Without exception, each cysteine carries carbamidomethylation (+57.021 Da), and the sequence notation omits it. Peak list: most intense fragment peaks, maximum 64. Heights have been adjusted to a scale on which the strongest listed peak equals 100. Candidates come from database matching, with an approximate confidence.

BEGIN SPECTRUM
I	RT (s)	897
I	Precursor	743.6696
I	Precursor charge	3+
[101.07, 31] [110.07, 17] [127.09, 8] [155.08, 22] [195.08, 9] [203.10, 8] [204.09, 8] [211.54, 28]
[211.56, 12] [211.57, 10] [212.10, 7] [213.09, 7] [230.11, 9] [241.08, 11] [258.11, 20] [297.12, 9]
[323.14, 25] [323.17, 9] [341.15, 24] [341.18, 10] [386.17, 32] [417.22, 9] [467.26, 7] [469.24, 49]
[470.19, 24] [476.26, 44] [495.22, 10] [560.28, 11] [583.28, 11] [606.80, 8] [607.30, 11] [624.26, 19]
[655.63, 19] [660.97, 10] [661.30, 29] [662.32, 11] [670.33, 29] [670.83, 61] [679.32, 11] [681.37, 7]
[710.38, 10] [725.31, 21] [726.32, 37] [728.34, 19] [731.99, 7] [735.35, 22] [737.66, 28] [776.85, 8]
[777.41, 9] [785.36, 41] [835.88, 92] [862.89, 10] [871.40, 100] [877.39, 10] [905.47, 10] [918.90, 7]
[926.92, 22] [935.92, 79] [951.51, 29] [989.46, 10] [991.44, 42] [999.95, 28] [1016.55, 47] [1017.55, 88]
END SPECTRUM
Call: Q(deam)TQEATNDQNRGTETHGQGR - 75%; alternatively QTQ(deam)EATNDQNRGTETHGQGR - 10%; alternatively another sequence or form - 15%
Too few site-determining ions to place the modification firmly.
Taxon: Homo sapiens
Measured neutral mass: 2227.987 Da
Peaks accounted for, assuming the first: 101.07: immonium Q, 110.07: immonium H, 203.10: a2, 212.10: TQ-H2O internal, 213.09: b2-H2O, 230.11: TQ internal, 258.11: QE internal, 341.15: b3-H2O, 417.22: y4, 470.19: b4-H2O, 606.80: y11 2+, 607.30: y11 2+ isotope, 670.83: y12 2+, 728.34: y13 2+, 737.66: prec-H2O 3+, 776.85: y14-NH3 2+, 785.36: y14 2+, 835.88: y15 2+, 862.89: y16-NH3 2+, 871.40: y16 2+, 926.92: y17-H2O 2+, 935.92: y17 2+, 991.44: y18-NH3 2+, 999.95: y18 2+

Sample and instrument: This sample is of Homo sapiens origin. Sample details: material: stimulated saliva; extract: LysC and trypsin digest; method: nano-LC C18 reversed phase, Q Exactive HF, top12 DDA HCD. The protein sample was treated with trypsin for digestion. The technique used to fragment the peptides was HCD.